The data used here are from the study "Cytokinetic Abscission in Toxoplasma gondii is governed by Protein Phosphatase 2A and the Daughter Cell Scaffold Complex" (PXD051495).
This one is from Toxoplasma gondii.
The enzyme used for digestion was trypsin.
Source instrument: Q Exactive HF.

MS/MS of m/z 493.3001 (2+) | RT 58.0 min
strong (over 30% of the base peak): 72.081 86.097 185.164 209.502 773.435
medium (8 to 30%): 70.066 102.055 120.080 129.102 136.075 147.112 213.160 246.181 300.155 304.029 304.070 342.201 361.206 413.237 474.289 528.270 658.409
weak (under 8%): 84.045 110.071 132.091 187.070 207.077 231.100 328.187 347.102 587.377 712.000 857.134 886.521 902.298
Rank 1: VLDALIDVK
Reliability: confident
Lower-ranked matches: nothing close
PTMs: none
Calculated monoisotopic mass: 984.5855 Da
Intensity explained: 70%
Backbone bonds with an ion: 8 of 8
Precursor neutral mass: 984.586 Da
Order not shown by the fragments: none
Identified fragments:
mz,ion
72.081,imm(V)
86.097,imm(L/I)
129.102,y1-H2O
147.112,y1
185.164,a2
187.070,DA internal
213.160,b2
246.181,y2
300.155,LDA internal
328.187,b3
342.201,LID internal
361.206,y3
413.237,LDAL internal
474.289,y4
587.377,y5
658.409,y6
773.435,y7
886.521,y8